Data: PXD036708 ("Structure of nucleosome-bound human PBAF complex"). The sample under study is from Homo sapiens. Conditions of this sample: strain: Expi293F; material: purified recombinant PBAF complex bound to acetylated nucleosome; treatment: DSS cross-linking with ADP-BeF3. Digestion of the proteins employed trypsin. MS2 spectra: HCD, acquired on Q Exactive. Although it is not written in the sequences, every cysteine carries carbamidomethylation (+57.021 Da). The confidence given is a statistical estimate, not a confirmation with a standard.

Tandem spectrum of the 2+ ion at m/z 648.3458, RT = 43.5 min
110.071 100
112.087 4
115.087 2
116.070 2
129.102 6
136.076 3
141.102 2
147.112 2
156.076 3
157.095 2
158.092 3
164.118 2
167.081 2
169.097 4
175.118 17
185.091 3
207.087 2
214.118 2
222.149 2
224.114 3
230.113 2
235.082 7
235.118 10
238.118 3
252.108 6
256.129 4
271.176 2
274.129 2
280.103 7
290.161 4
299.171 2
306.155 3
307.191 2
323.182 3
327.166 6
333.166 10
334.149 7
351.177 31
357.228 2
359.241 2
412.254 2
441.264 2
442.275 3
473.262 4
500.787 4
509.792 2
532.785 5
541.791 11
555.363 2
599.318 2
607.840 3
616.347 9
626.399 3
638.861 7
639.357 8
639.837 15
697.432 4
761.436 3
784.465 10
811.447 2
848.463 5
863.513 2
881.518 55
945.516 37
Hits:
* VNHPSAALM(+15.99)ALR (99%)
Elemental formula: C55H94N18O16S | Theoretical neutral mass: 1294.6816 Da | Error: -3.5 ppm | Matched intensity: 81% | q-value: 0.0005 | Protein's organism: Homo sapiens | Observed mass: 1294.677 Da | Residues the ladder does not order: V1-N2, A6-M9, A10-L11
Peak labels: 110.071 (immonium H) | 881.518 (y9-CH4SO) | 945.516 (y9) | 351.177 (b3) | 175.118 (y1) | 639.837 (prec-NH3 2+) | 541.791 (y10 2+) | 235.118 (int. HP) | 784.465 (y8-CH4SO) | 333.166 (b3-H2O) | 616.347 (prec-CH4SO 2+) | 334.149 (b3-NH3) | 327.166 (int. PSAA) | 252.108 (int. NH) | 848.463 (y8) | 532.785 (y10-H2O 2+) | 256.129 (int. PSA) | 697.432 (y7-CH4SO) | 112.087 (immonium R-NH3) | 473.262 (y9 2+) | 185.091 (int. PS) | 224.114 (int. NH-CO) | 323.182 (a3) | 158.092 (y1-NH3) | 626.399 (y6-CH4SO) | 238.118 (int. PSA-H2O) | 442.275 (y4-CH4SO) | 761.436 (y7) | 509.792 (y10-CH4SO 2+) | 359.241 (y3) | 157.095 (int. PS-CO) | 271.176 (y2-NH3) | 214.118 (b2) | 167.081 (int. PS-H2O) | 441.264 (y9-CH4SO 2+) | 230.113 (int. SAA) | 555.363 (y5-CH4SO)